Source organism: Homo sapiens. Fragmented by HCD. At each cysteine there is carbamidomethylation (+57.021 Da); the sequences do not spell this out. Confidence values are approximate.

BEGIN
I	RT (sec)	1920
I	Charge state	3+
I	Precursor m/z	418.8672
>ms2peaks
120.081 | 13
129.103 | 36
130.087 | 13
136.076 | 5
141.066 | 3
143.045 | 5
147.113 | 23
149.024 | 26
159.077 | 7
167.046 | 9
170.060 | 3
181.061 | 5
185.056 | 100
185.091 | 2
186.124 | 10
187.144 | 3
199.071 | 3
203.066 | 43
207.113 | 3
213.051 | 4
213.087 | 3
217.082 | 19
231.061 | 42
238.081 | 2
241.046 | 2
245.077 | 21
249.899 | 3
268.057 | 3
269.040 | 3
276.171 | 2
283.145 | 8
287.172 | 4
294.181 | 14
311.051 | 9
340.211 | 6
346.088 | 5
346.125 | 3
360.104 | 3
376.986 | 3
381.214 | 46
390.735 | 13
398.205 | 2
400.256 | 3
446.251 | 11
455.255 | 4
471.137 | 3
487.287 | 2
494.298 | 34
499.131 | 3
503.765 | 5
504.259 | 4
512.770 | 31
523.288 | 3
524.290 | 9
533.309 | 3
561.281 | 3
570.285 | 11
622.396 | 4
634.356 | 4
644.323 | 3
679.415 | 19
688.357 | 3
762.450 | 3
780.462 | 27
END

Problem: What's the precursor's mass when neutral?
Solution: That works out to 1253.580 Da: (m/z − 1.00728) × 3.

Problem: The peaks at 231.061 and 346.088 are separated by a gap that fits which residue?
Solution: A difference of 115.027 is observed; it matches aspartate (D), residue mass 115.027.

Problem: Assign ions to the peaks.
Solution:
m/z 381.214: y3
m/z 203.066: a2
m/z 231.061: b2
m/z 129.103: y1-H2O
m/z 494.298: y4
m/z 512.770: y9^2+
m/z 780.462: y7
m/z 147.113: y1
m/z 245.077: internal DE
m/z 679.415: y6
m/z 217.082: internal DE-CO
m/z 294.181: y2
m/z 130.087: y1-NH3
m/z 390.735: y7^2+
m/z 120.081: imm(F)
m/z 570.285: y10^2+
m/z 446.251: y8-H2O^2+
m/z 186.124: internal GK
m/z 159.077: internal TG
m/z 340.211: y6^2+
m/z 346.088: b3
m/z 503.765: y9-H2O^2+
m/z 287.172: internal TGK
m/z 622.396: y5
m/z 455.255: y8^2+
m/z 504.259: y9-NH3^2+
m/z 213.051: b2-H2O
m/z 346.125: internal DET
m/z 141.066: internal TG-H2O
m/z 561.281: y10-H2O^2+
m/z 400.256: internal TGKI
m/z 360.104: internal DDE
m/z 762.450: y7-H2O
m/z 276.171: y2-H2O

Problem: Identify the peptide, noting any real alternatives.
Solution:
  DDDETGKISFK 99%

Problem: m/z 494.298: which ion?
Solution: Ion: y4. m/z: 494.298. Corresponds to the last 4 residues (ISFK), charge 1+.